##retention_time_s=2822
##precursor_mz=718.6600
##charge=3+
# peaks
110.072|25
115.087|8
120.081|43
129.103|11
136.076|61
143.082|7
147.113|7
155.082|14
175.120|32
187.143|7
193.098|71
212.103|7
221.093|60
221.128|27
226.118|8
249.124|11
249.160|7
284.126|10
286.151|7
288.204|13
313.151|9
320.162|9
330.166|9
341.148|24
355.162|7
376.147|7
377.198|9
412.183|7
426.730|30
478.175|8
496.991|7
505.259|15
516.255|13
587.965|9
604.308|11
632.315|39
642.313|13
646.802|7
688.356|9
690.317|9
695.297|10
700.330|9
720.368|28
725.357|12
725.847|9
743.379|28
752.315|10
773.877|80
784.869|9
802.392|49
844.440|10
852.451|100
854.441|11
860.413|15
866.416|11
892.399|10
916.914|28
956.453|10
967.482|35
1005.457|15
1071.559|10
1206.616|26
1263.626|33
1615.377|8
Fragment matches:
* 852.451 = y7
* 773.877 = y15++
* 136.076 = imm(Y)
* 802.392 = y16++
* 632.315 = y12++
* 967.482 = y8
* 1263.626 = y12
* 175.120 = y1
* 426.730 = y7++
* 1206.616 = y11
* 110.072 = imm(H)
* 341.148 = internal-GPGE
* 505.259 = y4
* 155.082 = internal-GP
* 642.313 = y5
* 725.357 = y14++
* 866.416 = y18++
* 284.126 = internal-PGE
* 377.198 = y3
* 313.151 = y5-NH3++
* 115.087 = internal-AA-CO
* 226.118 = internal-AGP
* 143.082 = internal-AA
* 355.162 = internal-EGPA
* 212.103 = internal-GPG
Peptide call: YVC(cam)GAGPGEGPAADPLHQAMR
Confidence: 90%
Elemental formula: C91H140N28O29S2; Calculated monoisotopic mass: 2152.9782 Da; Mass error: -9.3 ppm; Bonds covered: 12 of 20; Protein match: Bcl-2-like protein 2 (BCL2L2, Q92843); Precursor neutral mass: 2152.958 Da; Residues whose order the peaks leave open: Y1-C3, G4-A5, G8-E9, P11-A13, P15-L16, A19-M20

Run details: The sample is from Homo sapiens. The method of fragmentation was HCD.